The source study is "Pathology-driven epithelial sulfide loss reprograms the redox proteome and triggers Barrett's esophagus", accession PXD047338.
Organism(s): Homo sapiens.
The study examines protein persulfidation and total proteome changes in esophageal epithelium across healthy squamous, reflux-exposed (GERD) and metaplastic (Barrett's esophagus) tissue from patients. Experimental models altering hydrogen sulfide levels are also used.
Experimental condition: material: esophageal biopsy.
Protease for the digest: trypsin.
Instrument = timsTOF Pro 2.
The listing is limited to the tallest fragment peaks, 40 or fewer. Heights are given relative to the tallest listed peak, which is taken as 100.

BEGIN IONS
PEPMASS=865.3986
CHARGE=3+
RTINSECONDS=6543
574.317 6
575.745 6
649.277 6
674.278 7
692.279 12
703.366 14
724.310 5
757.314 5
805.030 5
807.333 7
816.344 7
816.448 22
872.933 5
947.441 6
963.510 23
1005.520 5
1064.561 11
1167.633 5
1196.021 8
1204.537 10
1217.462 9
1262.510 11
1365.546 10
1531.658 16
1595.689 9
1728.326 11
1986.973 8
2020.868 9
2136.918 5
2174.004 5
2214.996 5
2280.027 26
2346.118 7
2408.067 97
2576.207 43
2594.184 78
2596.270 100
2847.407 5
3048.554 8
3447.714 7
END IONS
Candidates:
- SVQM[+15.9949]M[+15.9949]TQSHSFSFTFLEDLQAK (probable)
Theoretical neutral mass: 2593.1829 Da
Mass error: -3.4 ppm
Peak labels:
574.317	y5
692.279	b12(2+)
703.366	y6
757.314	b13-NH3(2+)
807.333	b14-H2O(2+)
816.344	b14(2+)
816.448	y7
963.510	y8
1064.561	y9
1196.021	y20-NH3(2+)
1204.537	y20(2+)
1365.546	b12-H2O
2020.868	b17
2280.027	y19
2408.067	y20
2594.184	prec